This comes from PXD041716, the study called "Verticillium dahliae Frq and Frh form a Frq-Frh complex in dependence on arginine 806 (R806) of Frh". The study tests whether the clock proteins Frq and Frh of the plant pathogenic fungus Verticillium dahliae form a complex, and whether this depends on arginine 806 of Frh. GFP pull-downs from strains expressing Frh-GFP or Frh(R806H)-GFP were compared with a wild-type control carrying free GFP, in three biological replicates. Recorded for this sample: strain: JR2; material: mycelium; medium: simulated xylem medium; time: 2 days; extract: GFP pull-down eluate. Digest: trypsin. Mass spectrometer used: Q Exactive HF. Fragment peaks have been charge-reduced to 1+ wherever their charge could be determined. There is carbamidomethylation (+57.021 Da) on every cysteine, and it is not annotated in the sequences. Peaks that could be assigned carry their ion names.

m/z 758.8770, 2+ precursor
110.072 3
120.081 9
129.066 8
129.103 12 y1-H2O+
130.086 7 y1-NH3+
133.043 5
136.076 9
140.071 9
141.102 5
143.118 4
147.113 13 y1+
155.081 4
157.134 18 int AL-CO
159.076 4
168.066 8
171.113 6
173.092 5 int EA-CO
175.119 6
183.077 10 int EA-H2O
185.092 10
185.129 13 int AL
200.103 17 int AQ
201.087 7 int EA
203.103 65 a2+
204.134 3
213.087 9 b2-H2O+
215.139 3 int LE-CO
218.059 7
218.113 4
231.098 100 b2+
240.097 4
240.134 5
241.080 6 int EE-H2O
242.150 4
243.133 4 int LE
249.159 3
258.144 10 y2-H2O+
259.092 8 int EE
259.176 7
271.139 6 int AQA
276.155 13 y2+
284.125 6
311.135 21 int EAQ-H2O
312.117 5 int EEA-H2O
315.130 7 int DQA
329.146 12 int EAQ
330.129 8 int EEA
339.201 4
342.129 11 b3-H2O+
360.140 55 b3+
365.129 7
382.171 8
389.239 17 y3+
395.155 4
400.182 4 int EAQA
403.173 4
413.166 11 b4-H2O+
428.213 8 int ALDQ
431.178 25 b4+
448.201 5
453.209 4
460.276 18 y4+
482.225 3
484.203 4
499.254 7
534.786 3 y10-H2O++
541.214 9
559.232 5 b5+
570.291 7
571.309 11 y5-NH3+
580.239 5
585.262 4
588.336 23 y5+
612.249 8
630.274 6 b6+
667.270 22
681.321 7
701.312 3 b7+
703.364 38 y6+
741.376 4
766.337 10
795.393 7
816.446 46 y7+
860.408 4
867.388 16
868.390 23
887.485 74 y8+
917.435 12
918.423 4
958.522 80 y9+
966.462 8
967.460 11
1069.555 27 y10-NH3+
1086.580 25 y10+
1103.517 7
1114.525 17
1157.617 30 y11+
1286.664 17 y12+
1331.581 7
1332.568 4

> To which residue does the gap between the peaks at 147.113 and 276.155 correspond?
The residue matching the gap of 129.042 is glutamate (E), residue mass 129.043.

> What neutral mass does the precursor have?
1515.739 Da, from (m/z − 1.00728) × 2.

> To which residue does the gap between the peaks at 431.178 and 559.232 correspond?
A gap of 128.054 fits glutamine (Q), residue mass 128.059.

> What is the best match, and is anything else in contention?
TEEAQAALDQALEK (secure)

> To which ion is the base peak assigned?
m/z 231.098 is identified as b2+, representing the first 2 residues (TE), charge 1+.